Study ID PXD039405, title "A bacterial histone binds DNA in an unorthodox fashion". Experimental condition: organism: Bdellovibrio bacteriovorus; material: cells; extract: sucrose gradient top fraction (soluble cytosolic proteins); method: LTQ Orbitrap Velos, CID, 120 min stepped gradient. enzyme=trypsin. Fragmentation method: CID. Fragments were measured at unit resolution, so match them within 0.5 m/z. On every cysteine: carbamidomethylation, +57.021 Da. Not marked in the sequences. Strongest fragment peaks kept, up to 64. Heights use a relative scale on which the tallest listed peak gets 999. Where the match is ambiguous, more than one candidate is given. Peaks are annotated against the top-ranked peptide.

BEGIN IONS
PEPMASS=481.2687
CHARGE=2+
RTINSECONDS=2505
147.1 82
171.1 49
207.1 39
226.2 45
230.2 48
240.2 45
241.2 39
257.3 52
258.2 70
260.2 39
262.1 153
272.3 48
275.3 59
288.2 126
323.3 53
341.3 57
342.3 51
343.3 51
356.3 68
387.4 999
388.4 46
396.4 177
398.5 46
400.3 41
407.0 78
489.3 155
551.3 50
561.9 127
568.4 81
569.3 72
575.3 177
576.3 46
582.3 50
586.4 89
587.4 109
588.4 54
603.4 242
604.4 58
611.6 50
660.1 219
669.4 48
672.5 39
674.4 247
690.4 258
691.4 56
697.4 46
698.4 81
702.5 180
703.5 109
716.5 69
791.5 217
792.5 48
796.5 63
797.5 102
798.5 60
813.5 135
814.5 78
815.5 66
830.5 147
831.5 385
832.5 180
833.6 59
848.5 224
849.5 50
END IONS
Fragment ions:
- y1, 147.1
- y2, 275.3
- y4, 489.3
- y5, 603.4
- y6, 690.4
- y7, 791.5
- y7^2+, 396.4
- y8, 848.5
- b2, 171.1
- b3, 272.3
- b6, 586.4
- b8, 815.5
- y2-H2O, 257.3
- y2-NH3, 258.2
- y6-H2O, 672.5
- y7-H2O^2+, 387.4
- y8-H2O, 830.5
- y8-NH3, 831.5
- b4-H2O, 341.3
- b6-H2O, 568.4
- b7-H2O, 669.4
- b8-H2O, 797.5
- y5 isotope, 604.4
- y6 isotope, 691.4
- y7 isotope, 792.5
- y8-NH3 isotope, 832.5
- y8 isotope, 849.5
Leading candidate: LGTSNLTQK
Certainty: secure, 99%
Modifications: none
Formula: C40H72N12O15
Monoisotopic mass: 960.5240 Da
Error: -1.2 ppm
Intensity explained: 57%
Measured neutral mass: 960.523 Da